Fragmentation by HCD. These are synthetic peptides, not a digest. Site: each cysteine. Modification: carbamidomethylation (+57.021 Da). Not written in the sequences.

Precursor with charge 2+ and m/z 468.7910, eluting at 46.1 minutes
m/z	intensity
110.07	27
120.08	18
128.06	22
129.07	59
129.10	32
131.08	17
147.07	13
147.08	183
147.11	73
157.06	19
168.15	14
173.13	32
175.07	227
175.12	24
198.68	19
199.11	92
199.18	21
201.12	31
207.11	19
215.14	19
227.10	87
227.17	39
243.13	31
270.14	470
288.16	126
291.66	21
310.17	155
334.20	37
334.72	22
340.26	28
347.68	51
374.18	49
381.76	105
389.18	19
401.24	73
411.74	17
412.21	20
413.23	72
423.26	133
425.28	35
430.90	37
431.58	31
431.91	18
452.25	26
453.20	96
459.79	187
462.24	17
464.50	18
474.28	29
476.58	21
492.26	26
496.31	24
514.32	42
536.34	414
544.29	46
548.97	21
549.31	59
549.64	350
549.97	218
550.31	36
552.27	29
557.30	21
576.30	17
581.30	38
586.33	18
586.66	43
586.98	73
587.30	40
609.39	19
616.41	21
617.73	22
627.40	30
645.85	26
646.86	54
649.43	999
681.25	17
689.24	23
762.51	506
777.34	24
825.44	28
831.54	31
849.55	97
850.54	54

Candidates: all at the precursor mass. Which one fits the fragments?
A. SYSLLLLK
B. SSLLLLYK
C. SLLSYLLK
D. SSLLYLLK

B (SSLLLLYK).

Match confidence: 0.99
Assigned peaks:
147.11 y1
310.17 y2
423.26 y3
536.34 y4
649.43 y5
762.51 y6
381.76 y6(2+)
849.55 y7
425.28 y7(2+)
175.07 b2
288.16 b3
401.24 b4
514.32 b5
627.40 b6
129.10 y1-H2O
831.54 y7-H2O
157.06 b2-H2O
270.14 b3-H2O
496.31 b5-H2O
609.39 b6-H2O
147.08 a2
459.79 p-H2O(2+)
173.13 SL-CO internal
199.18 LL-CO internal
201.12 SL internal
227.17 LL internal
340.26 LLL internal